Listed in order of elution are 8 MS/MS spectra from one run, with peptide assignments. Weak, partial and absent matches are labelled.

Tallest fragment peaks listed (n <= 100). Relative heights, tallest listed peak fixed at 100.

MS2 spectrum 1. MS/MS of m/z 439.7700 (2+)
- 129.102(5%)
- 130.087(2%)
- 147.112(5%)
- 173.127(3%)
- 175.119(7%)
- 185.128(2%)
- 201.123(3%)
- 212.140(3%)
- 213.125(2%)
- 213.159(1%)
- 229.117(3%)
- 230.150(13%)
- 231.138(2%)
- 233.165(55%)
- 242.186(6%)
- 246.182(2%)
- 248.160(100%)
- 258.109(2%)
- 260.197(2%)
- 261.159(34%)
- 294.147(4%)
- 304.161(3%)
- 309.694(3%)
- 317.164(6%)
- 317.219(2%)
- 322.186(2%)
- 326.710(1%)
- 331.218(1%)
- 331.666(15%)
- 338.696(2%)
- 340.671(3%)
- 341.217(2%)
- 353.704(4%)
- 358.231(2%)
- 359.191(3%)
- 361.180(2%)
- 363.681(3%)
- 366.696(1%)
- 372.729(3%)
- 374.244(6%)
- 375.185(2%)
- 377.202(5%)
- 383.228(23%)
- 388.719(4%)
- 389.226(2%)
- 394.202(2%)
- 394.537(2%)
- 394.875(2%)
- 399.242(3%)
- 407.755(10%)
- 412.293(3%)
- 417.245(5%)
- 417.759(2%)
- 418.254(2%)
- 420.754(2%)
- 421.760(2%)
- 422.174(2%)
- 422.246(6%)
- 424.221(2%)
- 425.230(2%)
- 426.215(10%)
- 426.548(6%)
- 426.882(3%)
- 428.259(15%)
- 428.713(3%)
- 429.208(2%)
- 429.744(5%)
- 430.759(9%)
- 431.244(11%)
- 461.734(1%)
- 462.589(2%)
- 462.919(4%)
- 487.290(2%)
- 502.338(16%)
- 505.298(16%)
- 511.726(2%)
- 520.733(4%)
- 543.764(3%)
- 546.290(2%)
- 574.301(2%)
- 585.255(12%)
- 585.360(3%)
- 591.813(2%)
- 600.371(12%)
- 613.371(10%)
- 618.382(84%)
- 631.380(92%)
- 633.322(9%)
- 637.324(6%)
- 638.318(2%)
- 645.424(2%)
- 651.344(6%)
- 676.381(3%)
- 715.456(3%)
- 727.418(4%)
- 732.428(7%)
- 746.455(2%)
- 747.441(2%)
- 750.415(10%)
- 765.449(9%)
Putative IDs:
1) LFLKETK, probability 99%
Residues whose order the peaks leave open: none
Peak labels:
147.11: y1
248.16: y2
377.20: y3
505.30: y4
618.38: y5
309.69: y5++
765.45: y6
383.23: y6++
261.16: b2
374.24: b3
502.34: b4
631.38: b5
732.43: b6
129.10: y1-H2O
130.09: y1-NH3
230.15: y2-H2O
359.19: y3-H2O
487.29: y4-H2O
600.37: y5-H2O
747.44: y6-H2O
613.37: b5-H2O
233.17: a2
242.19: int LK

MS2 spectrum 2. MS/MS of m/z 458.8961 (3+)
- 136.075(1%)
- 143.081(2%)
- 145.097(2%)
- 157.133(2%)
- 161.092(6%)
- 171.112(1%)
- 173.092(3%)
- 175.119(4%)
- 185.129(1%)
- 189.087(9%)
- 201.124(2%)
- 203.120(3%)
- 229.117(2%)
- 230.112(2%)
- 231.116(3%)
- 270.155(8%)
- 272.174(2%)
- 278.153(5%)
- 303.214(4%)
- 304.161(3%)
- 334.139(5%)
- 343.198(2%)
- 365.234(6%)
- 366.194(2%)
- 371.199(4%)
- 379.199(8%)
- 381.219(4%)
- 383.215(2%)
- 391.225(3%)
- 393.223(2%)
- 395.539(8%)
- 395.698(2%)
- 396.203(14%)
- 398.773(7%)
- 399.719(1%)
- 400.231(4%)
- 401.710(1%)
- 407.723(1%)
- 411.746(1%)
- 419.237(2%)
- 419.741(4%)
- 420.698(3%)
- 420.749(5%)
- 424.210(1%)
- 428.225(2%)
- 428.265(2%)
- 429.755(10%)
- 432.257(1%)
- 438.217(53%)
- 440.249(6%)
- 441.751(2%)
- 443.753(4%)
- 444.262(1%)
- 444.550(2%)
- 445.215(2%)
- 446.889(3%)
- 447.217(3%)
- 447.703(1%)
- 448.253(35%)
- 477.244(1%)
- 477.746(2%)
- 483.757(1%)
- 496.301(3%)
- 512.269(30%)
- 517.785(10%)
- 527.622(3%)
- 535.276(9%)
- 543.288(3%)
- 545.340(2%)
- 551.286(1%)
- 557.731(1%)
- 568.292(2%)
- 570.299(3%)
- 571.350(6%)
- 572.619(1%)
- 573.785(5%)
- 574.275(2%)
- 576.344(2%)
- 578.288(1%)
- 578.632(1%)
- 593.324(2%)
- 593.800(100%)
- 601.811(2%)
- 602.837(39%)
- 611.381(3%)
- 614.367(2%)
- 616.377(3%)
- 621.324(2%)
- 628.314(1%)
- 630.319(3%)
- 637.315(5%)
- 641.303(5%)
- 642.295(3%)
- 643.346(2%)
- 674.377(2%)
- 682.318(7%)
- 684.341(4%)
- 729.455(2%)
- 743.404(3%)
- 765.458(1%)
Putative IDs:
1) TSYGQ[+0.9840]NNLLHAR, probability 85%
2) TSYGQN[+0.9840]NLLHAR, probability 5%
Residues whose order the peaks leave open: N6-L8, H10-A11
Peak labels for the first candidate:
175.12: y1
383.22: y3
496.30: y4
419.24: y7++
483.76: y8++
512.27: y9++
593.80: y10++
396.20: y10+++
637.32: y11++
189.09: b2
628.31: y11-H2O++
334.14: b3-H2O
161.09: a2
136.08: imm Y

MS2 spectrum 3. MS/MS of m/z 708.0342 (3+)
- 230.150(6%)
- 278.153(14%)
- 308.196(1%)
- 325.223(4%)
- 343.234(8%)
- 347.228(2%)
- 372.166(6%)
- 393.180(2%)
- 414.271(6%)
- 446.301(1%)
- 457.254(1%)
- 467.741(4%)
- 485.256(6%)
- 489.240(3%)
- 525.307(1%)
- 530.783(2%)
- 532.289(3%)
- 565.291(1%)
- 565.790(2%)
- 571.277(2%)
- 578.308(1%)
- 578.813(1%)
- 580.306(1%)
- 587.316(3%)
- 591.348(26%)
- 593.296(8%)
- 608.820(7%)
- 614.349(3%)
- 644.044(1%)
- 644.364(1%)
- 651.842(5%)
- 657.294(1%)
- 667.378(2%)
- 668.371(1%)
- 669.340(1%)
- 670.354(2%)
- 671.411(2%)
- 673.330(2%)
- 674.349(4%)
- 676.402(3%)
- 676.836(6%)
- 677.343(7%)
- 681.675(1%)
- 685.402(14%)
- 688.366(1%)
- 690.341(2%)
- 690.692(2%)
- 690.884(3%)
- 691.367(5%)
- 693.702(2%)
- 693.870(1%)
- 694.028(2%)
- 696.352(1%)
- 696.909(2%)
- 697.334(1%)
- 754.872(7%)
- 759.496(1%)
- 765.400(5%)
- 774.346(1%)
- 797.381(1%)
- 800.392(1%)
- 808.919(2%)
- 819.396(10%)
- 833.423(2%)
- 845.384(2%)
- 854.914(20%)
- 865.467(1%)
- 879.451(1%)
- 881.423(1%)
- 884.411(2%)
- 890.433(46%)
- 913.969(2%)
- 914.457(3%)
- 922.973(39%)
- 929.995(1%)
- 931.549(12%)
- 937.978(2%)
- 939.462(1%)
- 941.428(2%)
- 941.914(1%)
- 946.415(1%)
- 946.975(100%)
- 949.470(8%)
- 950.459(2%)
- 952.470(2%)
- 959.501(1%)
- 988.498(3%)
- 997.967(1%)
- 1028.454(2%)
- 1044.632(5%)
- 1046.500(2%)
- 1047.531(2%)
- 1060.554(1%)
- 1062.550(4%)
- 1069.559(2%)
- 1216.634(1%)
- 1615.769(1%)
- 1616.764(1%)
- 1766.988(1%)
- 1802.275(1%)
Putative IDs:
1) TKLAAQ[+0.9840]CTGGKLENISLDMK, probability 99%
Residues whose order the peaks leave open: C7-K11, N14-I15
Peak labels:
278.15: y2
393.18: y3
593.30: y5
949.47: y8
1062.55: y9
754.87: y14++
819.40: y15++
854.91: y16++
890.43: y17++
946.98: y18++
674.35: y19+++
230.15: b2
343.23: b3
414.27: b4
614.35: b6
1060.55: b11
587.32: b12++
651.84: b13++
765.40: b15++
808.92: b16++
865.47: b17++
922.97: b18++
988.50: b19++
489.24: y4-NH3
688.37: y6-H2O
881.42: y17-H2O++
937.98: y18-H2O++
325.22: b3-H2O
800.39: b8-H2O
578.31: b12-H2O++
913.97: b18-H2O++
578.81: b12-H2O++ 13C

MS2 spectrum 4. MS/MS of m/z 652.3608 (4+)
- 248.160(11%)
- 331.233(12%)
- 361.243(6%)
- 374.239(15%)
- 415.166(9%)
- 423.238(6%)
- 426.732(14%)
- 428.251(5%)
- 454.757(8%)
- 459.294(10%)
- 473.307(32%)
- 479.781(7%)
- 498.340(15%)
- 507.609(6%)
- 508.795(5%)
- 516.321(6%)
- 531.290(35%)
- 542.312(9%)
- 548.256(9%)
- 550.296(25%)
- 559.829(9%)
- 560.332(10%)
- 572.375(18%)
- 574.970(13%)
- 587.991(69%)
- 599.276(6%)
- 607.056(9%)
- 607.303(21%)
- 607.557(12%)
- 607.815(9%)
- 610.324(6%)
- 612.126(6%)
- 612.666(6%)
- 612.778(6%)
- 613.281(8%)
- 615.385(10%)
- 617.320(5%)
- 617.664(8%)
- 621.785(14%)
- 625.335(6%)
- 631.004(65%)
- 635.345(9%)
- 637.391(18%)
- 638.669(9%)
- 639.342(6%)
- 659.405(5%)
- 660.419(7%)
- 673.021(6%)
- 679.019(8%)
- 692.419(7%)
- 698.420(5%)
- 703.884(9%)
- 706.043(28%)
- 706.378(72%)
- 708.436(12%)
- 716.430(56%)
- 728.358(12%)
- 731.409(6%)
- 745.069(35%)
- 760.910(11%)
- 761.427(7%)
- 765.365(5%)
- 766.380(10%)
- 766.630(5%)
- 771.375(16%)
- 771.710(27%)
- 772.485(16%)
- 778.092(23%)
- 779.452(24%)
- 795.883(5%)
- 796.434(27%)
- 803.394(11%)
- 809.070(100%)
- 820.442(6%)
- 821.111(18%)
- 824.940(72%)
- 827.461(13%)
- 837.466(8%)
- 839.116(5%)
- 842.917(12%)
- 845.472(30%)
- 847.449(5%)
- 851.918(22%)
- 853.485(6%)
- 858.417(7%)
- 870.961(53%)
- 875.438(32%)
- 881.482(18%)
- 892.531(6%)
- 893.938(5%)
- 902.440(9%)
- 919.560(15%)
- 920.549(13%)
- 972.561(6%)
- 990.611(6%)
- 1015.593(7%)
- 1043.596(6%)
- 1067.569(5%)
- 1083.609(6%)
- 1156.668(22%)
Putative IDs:
1) RALEEPLRQ[+0.9840]IAQNAGLEGSVVVQK, probability 40%
2) RALEEPLRQIAQ[+0.9840]NAGLEGSVVVQK, probability 40%
Peak labels for the first candidate:
374.24: y3
473.31: y4
572.38: y5
659.41: y6
716.43: y7
845.47: y8
423.24: y8++
479.78: y9++
703.88: b12++
760.91: b13++
507.61: b13+++
796.43: b14++
531.29: b14+++
824.94: b15++
550.30: b15+++
881.48: b16++
587.99: b16+++
631.00: b17+++
679.02: b19+++
1067.57: b20++
745.07: b21+++
778.09: b22+++
698.42: y7-H2O
827.46: y8-H2O

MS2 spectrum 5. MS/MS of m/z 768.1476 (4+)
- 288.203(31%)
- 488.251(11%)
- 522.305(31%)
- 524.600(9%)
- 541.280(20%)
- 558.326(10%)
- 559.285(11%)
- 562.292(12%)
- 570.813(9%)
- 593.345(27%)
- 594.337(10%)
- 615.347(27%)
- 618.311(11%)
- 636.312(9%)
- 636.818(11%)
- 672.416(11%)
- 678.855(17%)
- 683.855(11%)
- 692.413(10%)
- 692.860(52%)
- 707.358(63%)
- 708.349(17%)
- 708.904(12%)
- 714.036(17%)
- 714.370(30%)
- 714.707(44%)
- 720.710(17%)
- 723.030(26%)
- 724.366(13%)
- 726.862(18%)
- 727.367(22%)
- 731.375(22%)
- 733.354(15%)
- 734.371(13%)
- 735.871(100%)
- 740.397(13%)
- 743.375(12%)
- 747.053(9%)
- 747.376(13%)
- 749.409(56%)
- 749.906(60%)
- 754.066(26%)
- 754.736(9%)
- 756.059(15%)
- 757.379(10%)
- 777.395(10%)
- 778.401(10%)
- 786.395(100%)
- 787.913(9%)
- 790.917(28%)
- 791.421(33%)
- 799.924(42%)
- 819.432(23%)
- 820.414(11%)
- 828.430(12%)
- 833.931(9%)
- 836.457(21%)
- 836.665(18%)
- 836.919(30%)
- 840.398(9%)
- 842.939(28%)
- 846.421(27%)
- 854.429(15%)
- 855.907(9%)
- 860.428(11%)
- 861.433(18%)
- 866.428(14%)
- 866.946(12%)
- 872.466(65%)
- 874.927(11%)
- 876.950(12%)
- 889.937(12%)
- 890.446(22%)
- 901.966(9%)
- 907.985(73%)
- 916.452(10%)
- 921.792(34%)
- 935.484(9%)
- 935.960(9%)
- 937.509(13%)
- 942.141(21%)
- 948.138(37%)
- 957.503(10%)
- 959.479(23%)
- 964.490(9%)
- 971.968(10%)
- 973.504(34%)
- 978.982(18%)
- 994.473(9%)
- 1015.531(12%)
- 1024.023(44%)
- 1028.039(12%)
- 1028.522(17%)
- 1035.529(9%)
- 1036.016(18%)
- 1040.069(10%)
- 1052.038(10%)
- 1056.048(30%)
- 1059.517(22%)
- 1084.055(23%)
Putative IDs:
1) ILSETLAAHGYDILTGGTDNHLM[+15.9949]LIDLR with an M+1 precursor, probability 80%
Peak labels:
288.20: y2
570.81: y9++
678.86: y11++
707.36: y12++
735.87: y13++
786.40: y14++
524.60: y14+++
842.94: y15++
562.29: y15+++
757.38: y20+++
948.14: y26+++
636.31: b12++
692.86: b13++
749.41: b14++
799.92: b15++
828.43: b16++
727.37: b21+++
726.86: y13-H2O++
777.40: y14-H2O++
833.93: y15-H2O++
683.86: b13-H2O++
740.40: b14-H2O++
790.92: b15-H2O++
819.43: b16-H2O++
636.82: b12++ 13C
749.91: b14++ 13C
791.42: b15-H2O++ 13C

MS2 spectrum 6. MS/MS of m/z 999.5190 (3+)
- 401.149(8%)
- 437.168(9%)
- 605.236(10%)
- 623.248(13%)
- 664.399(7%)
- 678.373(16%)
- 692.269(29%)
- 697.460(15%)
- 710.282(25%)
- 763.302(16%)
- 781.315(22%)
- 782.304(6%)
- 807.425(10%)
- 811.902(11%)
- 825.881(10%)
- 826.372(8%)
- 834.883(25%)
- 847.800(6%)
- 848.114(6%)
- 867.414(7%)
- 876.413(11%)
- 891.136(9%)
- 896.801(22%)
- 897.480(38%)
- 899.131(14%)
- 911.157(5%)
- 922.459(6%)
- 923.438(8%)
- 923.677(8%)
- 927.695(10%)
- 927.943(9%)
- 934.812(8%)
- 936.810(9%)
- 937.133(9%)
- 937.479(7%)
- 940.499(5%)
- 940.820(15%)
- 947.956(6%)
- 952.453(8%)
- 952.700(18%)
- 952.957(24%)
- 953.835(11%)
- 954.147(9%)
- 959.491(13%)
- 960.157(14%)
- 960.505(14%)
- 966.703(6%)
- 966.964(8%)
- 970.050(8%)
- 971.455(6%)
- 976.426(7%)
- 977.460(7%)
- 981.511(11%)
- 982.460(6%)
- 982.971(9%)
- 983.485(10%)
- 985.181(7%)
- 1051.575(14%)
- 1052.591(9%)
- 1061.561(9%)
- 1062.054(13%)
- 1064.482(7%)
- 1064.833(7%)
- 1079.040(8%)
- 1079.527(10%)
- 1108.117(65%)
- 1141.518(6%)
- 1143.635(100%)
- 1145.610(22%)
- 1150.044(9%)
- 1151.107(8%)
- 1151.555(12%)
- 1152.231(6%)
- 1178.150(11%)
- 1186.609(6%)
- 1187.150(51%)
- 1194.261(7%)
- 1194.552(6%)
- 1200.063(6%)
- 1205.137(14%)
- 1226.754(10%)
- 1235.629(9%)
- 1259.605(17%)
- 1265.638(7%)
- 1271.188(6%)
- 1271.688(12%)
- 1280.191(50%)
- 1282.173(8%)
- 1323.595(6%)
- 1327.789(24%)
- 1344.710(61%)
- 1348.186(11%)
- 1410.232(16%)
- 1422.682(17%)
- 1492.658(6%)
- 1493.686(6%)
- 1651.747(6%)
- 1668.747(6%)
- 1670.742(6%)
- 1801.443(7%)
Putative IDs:
1) KLTALGISIDTLTPEQEKYLASWEMGT with an M+1 precursor, probability 90%
Residues whose order the peaks leave open: K1-I7, S8-T13, P14-K18, G26-T27
Peak labels:
437.17: y4
623.25: y5
710.28: y6
781.32: y7
1668.75: y14
834.88: y14++
1150.04: y20++
697.46: b7
1327.79: b13
664.40: b13++
970.05: b18++
1051.58: b19++
1108.12: b20++
1143.64: b21++
1187.15: b22++
1280.19: b23++
1344.71: b24++
1410.23: b25++
605.24: y5-H2O
692.27: y6-H2O
763.30: y7-H2O
1651.75: y14-NH3
825.88: y14-H2O++
826.37: y14-NH3++
897.48: b17-NH3++
1178.15: b22-H2O++
1271.19: b23-H2O++
1271.69: b23-NH3++

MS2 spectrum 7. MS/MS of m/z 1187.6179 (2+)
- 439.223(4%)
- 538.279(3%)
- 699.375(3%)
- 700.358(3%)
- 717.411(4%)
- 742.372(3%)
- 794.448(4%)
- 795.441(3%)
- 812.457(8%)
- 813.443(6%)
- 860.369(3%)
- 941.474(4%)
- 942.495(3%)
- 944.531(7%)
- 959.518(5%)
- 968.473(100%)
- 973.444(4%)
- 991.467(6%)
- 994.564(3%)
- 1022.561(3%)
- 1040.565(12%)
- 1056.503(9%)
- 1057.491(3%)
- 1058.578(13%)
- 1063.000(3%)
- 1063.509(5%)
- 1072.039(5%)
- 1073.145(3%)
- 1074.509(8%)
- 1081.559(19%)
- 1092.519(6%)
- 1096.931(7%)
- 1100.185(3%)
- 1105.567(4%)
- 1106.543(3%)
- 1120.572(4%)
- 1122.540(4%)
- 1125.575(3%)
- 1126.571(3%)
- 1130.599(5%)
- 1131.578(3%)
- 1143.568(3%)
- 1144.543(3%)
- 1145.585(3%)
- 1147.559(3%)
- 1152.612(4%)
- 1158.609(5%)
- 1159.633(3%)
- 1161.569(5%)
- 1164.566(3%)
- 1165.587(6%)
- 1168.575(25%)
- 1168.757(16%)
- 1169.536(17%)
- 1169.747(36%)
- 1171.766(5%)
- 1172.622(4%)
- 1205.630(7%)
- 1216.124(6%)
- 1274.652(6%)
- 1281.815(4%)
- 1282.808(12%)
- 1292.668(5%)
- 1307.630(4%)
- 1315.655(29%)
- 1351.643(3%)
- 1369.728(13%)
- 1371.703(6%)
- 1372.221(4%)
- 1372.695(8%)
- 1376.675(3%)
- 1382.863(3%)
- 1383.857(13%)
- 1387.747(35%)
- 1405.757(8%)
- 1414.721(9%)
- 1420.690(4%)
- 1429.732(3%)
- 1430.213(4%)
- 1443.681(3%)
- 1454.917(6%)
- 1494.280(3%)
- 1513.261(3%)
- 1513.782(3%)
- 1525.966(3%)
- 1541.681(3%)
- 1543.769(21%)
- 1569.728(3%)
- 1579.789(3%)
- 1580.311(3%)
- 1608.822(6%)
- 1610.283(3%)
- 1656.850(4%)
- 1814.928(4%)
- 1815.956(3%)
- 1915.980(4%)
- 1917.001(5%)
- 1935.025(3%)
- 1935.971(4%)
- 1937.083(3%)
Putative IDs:
1) SGLTVTGTIEVFSLPEGFVYEK with an M+1 precursor, probability 99%
Residues whose order the peaks leave open: S1-V5, G7-T8, P15-E16, G17-F18, Y20-K22
Peak labels:
439.22: y3
538.28: y4
742.37: y6
968.47: y8
1081.56: y9
1168.58: y10
1315.66: y11
1414.72: y12
1543.77: y13
1656.85: y14
1814.93: y16
1915.98: y17
959.52: b10
1058.58: b11
1205.63: b12
1292.67: b13
1405.76: b14
1935.03: b19
699.38: b8-H2O
812.46: b9-H2O
1040.57: b11-H2O
1274.65: b13-H2O
1387.75: b14-H2O
1917.00: b19-H2O

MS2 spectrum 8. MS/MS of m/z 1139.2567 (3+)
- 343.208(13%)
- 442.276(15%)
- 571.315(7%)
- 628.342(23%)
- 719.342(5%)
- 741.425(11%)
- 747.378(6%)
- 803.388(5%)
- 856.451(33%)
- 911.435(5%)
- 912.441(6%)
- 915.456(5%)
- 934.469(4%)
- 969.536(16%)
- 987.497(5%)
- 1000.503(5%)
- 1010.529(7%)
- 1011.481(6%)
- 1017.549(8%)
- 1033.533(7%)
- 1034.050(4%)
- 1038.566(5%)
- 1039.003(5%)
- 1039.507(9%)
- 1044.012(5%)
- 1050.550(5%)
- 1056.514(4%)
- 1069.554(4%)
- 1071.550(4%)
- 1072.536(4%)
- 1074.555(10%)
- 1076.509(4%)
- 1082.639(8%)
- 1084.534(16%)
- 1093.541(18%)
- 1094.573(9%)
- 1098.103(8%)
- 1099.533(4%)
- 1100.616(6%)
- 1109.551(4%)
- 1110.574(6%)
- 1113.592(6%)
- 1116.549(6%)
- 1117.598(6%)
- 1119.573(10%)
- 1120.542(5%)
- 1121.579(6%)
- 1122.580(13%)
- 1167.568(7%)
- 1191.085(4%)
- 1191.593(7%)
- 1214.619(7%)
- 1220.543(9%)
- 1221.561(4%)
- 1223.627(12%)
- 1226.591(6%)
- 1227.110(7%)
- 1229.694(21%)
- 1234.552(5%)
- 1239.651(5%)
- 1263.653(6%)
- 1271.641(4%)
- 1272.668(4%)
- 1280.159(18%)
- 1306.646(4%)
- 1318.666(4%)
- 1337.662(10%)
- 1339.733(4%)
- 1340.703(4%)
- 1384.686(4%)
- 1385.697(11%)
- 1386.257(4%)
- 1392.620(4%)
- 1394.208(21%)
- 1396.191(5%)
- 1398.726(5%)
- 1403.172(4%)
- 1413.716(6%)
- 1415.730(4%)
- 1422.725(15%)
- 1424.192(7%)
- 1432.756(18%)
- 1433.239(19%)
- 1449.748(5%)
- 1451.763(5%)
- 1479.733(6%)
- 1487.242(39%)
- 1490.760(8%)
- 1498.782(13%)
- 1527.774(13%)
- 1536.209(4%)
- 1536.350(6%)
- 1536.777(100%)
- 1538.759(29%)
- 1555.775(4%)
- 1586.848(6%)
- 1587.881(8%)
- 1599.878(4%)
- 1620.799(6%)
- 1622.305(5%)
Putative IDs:
1) RAFSEGVSQ[+0.9840]EGAPVADLLGGGSVFLLDLGEVPAR with an M+1 precursor, probability 90%
Residues whose order the peaks leave open: R1-V7, S8-A12, P13-L18, F24-L25, P32-A33
Peak labels:
343.21: y3
442.28: y4
571.32: y5
628.34: y6
741.43: y7
856.45: y8
969.54: y9
1229.69: y11
1586.85: y16
1098.10: y22++
747.38: b7
1220.54: b12
1000.50: b21++
1044.01: b22++
1093.54: b23++
1223.63: b25++
1280.16: b26++
1337.66: b27++
1394.21: b28++
1422.73: b29++
1487.24: b30++
1536.78: b31++
1620.80: b33++
934.47: b19-H2O++
1084.53: b23-H2O++
1214.62: b25-H2O++
1271.64: b26-NH3++
1385.70: b28-NH3++
1413.72: b29-H2O++
1527.77: b31-H2O++

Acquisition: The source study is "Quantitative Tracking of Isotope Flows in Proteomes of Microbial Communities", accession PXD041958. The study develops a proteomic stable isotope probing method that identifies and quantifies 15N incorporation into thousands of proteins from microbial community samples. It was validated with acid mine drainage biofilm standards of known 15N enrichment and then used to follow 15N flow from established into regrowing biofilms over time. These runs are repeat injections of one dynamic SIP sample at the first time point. Recorded for this sample: organism: acid mine drainage microbial community; material: biofilm; time: time point 0; setting: laboratory bioreactor, 40 °C, aerobic. The protein sample was treated with trypsin for digestion. Spectra were acquired by CID fragmentation; the instrument was LTQ Orbitrap Velos.